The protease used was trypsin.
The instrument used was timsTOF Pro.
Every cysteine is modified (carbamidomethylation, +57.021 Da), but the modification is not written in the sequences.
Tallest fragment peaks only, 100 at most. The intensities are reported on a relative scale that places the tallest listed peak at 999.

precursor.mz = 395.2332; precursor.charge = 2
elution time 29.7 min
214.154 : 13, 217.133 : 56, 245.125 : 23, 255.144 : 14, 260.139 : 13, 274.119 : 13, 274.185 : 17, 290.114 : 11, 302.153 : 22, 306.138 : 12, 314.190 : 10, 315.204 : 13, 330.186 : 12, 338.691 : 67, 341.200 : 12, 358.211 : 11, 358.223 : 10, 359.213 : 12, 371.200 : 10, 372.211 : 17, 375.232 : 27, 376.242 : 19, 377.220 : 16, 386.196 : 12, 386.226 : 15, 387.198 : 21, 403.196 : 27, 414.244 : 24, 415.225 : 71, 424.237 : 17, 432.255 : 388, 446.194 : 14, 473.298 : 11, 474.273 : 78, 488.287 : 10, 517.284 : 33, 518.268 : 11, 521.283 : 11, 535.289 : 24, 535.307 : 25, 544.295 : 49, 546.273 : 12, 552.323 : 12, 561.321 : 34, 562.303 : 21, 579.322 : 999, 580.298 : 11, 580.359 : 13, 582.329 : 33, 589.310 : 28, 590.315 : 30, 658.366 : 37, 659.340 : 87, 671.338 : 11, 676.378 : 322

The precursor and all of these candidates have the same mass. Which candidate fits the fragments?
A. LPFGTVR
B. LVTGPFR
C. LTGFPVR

Answer: A (LPFGTVR).

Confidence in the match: almost certain
What each peak is: 274.185 is y2; 375.232 is y3; 432.255 is y4; 579.322 is y5; 676.378 is y6; 338.691 is y6(2+); 358.211 is b3; 414.244 is y4-H2O; 415.225 is y4-NH3; 658.366 is y6-H2O; 386.226 is parent-H2O(2+); 217.133 is int PF-CO; 245.125 is int PF; 403.196 is int PFGT